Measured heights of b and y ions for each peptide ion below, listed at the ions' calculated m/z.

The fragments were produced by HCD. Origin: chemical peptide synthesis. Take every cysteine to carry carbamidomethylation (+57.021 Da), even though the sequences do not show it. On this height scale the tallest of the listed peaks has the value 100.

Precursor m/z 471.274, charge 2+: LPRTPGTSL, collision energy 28
132.102	100	y1
211.144	98	b2
219.134	18	y2
362.211	20	b7^2+
405.727	49	b8^2+
414.732	84	y8^2+
810.447	76	b8
828.457	24	y8

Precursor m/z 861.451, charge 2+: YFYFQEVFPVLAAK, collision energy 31
147.113	5	y1
218.150	9	y2
289.187	13	y3
311.139	100	b2
402.271	14	y4
474.202	28	b3
501.340	1	y5
551.319	3	y10^2+
598.392	52	y6
621.271	3	b4
624.853	1	y11^2+
745.461	45	y7
749.329	1	b5
844.529	32	y8
878.372	3	b6
973.572	43	y9
977.440	3	b7
1101.630	31	y10
1124.509	1	b8
1248.699	23	y11
1411.762	12	y12

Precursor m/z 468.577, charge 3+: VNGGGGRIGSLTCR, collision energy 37
175.119	35	y1
214.119	5	b2
335.150	5	y2
436.197	16	y3
510.274	9	y9^2+
538.785	21	y10^2+
549.281	4	y4
567.296	27	y11^2+
595.807	100	y12^2+
636.313	14	y5
652.828	91	y13^2+
693.335	45	y6
806.419	27	y7